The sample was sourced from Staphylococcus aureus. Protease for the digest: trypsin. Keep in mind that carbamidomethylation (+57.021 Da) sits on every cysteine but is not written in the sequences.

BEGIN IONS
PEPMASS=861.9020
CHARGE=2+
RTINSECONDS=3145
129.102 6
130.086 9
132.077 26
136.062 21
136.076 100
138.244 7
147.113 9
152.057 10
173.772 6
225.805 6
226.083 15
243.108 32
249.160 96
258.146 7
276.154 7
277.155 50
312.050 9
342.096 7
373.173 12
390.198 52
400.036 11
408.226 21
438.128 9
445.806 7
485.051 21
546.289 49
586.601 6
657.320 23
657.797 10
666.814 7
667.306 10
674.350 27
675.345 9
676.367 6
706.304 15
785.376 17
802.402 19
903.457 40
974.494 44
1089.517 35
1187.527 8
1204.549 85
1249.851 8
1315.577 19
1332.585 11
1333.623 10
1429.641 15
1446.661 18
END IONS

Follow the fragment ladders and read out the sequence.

Taking the precursor at m/z 861.9020 with its charge of 2+, we get a neutral mass of 1721.789 Da.

Take water plus a proton (19.018) as the start and read the y series from the C-terminus:
y1 147.113: +128.095 = K
y2 276.154: +129.041 = E
y3 390.198: +114.044 = N
y(n) 546.289: +156.091 = a gap consistent with R, or G + V
y(n) 674.350: +128.061 = Q
y(n) 802.402: +128.052 = Q
y(n) 903.457: +101.055 = T
y(n) 974.494: +71.037 = A
y(n) 1089.517: +115.023 = D
y(n) 1204.549: +115.032 = perhaps D
y(n) 1446.661: +242.112 = a gap consistent with E + L/I, or N + Q
The gap from the last y ion to the whole peptide (MH+) is 276.14, which corresponds to a gap consistent with L/I + Y

Combined: [gap 276.14][gap 242.112][gap 115.032]DATQQ[gap 156.091]NEK. These steps give only the mass of each gap.

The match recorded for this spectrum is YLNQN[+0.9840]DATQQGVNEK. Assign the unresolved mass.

- YL: calculated 276.147, observed 276.14
- NQ: calculated 242.102, observed 242.112
- N[+0.9840]: calculated 115.027, observed 115.032
- GV: calculated 156.090, observed 156.091
The peptide's calculated mass is 1721.786 Da.

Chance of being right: 0.98
Matched peaks: imm(Y) (136.076); a2+ (249.160); y11+ (1204.549); y3+ (390.198); b2+ (277.155); y5+ (546.289); y9+ (974.494); y8+ (903.457); y10+ (1089.517); internal-NQ (243.108); y6+ (674.350); y6-NH3+ (657.320); b12-H2O+ (1315.577); y7+ (802.402); y13+ (1446.661); y7-NH3+ (785.376); b13-H2O+ (1429.641); y3-NH3+ (373.173); y12+ (1332.585); b12+ (1333.623); y12-H2O++ (657.797); y1+ (147.113); y1-NH3+ (130.086); y11-NH3+ (1187.527); y12++ (666.814); y2-H2O+ (258.146); y2+ (276.154); y1-H2O+ (129.102)